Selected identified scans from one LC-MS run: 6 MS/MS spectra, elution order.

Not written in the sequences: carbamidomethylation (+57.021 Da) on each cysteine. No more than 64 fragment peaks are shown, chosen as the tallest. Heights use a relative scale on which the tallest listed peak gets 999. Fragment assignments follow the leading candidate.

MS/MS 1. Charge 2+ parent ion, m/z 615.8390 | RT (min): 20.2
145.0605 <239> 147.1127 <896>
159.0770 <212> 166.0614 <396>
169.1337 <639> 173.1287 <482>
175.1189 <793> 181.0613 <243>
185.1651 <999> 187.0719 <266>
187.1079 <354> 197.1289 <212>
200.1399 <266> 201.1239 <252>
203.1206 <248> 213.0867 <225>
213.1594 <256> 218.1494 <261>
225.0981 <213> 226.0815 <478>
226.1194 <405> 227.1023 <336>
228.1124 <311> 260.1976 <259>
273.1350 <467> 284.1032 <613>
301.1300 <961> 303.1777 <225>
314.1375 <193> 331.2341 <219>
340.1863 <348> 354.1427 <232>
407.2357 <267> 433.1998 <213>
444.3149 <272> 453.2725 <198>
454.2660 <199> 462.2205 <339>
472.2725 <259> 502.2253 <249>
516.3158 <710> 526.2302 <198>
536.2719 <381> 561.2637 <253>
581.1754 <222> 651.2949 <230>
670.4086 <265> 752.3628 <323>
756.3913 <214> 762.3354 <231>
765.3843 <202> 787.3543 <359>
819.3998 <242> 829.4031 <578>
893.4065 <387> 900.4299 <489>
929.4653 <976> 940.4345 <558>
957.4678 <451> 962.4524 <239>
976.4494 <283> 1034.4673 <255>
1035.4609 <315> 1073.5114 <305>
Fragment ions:
ion	m/z
y(1) +K	147.1127
y(2) +A	218.1494
y(3) +L	331.2341
y(4) +L	444.3149
y(6) +PE	670.4086
b(2) +SG	145.0605
b(6)	561.2637
b(8) +PE	787.3543
b(9) +L	900.4299
y(2)-H2O	200.1399
y(2)-NH3	201.1239
Candidate sequences:
* SGSNKSPELLAK - 99%

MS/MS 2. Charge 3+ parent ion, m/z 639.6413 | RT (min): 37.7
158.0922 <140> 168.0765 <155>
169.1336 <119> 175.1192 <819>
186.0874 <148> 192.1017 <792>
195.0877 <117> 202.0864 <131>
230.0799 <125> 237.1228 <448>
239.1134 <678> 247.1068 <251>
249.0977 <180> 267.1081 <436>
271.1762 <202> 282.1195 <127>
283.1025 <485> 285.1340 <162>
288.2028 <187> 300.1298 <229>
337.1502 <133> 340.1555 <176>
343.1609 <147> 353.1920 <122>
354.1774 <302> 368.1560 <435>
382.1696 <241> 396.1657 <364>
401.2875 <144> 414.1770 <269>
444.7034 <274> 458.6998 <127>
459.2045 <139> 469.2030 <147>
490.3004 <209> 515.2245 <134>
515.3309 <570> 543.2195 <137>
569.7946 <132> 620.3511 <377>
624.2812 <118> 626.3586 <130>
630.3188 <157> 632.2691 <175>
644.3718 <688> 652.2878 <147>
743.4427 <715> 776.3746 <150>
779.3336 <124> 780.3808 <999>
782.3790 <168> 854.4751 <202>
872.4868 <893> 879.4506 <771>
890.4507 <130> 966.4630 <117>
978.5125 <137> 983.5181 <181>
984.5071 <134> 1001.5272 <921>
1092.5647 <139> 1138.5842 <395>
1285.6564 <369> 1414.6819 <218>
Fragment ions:
ion	m/z
y(1) +R	175.1192
y(2) +I	288.2028
y(3) +I	401.2875
y(4) +N	515.3309
y(5) +E	644.3718
y(6) +V	743.4427
y(7) +E	872.4868
y(8) +E	1001.5272
y(9) +H	1138.5842
y(9)²⁺	569.7946
y(10) +F	1285.6564
y(11) +E	1414.6819
y(12)²⁺ +H	776.3746
b(5)	632.2691
b(6) +F	779.3336
b(7)²⁺ +H	458.6998
y(1)-NH3	158.0922
y(2)-NH3	271.1762
y(5)-H2O	626.3586
y(7)-H2O	854.4751
y(8)-H2O	983.5181
y(8)-NH3	984.5071
b(2)-H2O	247.1068
a(2)	237.1228
int TH	239.1134
int HE-H2O	249.0977
int HE	267.1081
int FH	285.1340
int VEN	343.1609
int THE	368.1560
int HEF-H2O	396.1657
int HEF	414.1770
int TTHE	469.2030
int THEF	515.2245
int EFHE	543.2195
b(7)²⁺ isotope	459.2045
Candidate sequences:
* YTTHEFHEEVENIIR - 99%

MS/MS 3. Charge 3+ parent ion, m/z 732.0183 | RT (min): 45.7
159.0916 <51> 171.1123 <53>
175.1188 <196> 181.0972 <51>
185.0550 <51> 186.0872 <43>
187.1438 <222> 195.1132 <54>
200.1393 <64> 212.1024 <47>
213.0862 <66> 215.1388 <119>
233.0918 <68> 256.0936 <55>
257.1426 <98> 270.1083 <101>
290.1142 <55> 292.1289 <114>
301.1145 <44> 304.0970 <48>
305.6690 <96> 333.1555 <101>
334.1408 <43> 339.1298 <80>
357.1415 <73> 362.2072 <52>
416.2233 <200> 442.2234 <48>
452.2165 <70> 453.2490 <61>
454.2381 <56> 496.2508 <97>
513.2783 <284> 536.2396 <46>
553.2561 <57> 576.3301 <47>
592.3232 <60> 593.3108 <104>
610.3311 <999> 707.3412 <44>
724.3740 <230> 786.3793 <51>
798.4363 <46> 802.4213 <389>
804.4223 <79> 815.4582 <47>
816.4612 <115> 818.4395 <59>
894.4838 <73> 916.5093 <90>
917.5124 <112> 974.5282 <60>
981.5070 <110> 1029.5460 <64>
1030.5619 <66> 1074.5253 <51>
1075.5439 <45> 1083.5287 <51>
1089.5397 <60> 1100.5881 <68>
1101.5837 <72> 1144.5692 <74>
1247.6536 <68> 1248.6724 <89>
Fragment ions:
ion	m/z
y(1) +R	175.1188
y(4) +PGS	416.2233
y(5) +P	513.2783
y(5)²⁺	257.1426
y(6) +P	610.3311
y(6)²⁺	305.6690
y(7) +N	724.3740
y(9) +GL	894.4838
y(10) +S	981.5070
y(11) +Y	1144.5692
y(5)-NH3	496.2508
y(6)-H2O	592.3232
y(7)-NH3	707.3412
b(3)-H2O	334.1408
int GL	171.1123
int PP	195.1132
int NP	212.1024
int PD	213.0862
int PDG	270.1083
int YQ	292.1289
int PDGS	357.1415
Candidate sequences:
* TSYQTPDGSIYSGLNPPPGSR - 90%

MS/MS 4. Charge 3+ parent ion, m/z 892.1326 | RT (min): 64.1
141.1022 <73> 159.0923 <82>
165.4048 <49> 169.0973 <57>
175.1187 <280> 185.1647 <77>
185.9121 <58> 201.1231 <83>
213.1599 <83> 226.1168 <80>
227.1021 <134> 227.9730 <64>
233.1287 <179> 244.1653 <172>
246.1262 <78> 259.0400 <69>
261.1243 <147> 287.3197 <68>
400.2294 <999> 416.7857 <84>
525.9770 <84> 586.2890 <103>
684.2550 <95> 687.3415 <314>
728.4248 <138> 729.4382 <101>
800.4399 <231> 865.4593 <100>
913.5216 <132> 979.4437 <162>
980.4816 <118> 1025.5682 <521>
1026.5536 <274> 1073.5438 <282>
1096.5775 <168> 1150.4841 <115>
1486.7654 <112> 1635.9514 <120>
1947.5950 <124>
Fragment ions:
ion	m/z
y(1) +R	175.1187
y(3) +PQ	400.2294
y(5) +AD	586.2890
y(6) +T	687.3415
y(8) +LI	913.5216
y(9) +C	1073.5438
b(2) +IV	213.1599
b(10)-NH3	1025.5682
a(2)	185.1647
int SI	201.1231
int PQ	226.1168
Candidate sequences:
* IVLPHPLNASEETSICLITADPQR - 90%

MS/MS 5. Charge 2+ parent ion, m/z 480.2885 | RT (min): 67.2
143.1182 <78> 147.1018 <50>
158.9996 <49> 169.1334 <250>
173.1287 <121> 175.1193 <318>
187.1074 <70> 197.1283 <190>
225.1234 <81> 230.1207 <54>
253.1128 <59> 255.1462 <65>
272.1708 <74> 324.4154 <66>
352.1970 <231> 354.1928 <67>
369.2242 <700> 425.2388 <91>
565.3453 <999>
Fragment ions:
ion	m/z
y(1) +R	175.1193
y(2) +P	272.1708
y(3) +P	369.2242
y(5) +PV	565.3453
b(2) +(pyro)-QL	225.1234
y(2)-NH3	255.1462
y(3)-NH3	352.1970
a(2)	197.1283
Candidate sequences:
* (pyro)-QLGLPVPPR - 99%

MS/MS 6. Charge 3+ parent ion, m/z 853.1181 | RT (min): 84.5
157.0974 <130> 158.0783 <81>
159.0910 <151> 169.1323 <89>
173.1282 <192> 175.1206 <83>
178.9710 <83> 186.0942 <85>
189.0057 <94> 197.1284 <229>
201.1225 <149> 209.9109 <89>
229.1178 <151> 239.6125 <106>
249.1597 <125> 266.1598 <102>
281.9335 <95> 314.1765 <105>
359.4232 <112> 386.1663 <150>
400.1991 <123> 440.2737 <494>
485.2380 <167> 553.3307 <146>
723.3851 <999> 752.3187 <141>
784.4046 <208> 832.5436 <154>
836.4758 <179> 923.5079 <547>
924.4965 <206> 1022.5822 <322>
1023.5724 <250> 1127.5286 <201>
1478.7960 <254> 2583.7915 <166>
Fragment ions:
ion	m/z
y(1) +R	175.1206
y(3) +HK	440.2737
y(6) +PAD	723.3851
y(7) +L	836.4758
y(8) +S	923.5079
y(9) +V	1022.5822
y(13)	1478.7960
a(2)	197.1284
int SL-CO	173.1282
int SL	201.1225
int VE	229.1178
int HK	266.1598
int PSSN	386.1663
int NVW	400.1991
int PSSNV	485.2380
imm W	159.0910
Candidate sequences:
* (pyro)-QIAPSSNVWLVEDIVSLPADHKR - 90%

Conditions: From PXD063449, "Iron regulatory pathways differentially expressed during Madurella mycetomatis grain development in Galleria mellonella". Source organism: Madurella mycetomatis. Sample conditions: strain: MM55; material: mycelia; treatment: iron limitation; time: 7 days; medium: iron-deplete yeast nitrogen base with glucose and glutamine, pH 6.5; extract: SDS lysate, FASP tryptic digest. Enzymatic digestion was performed using trypsin. Setup: Q Exactive, HCD.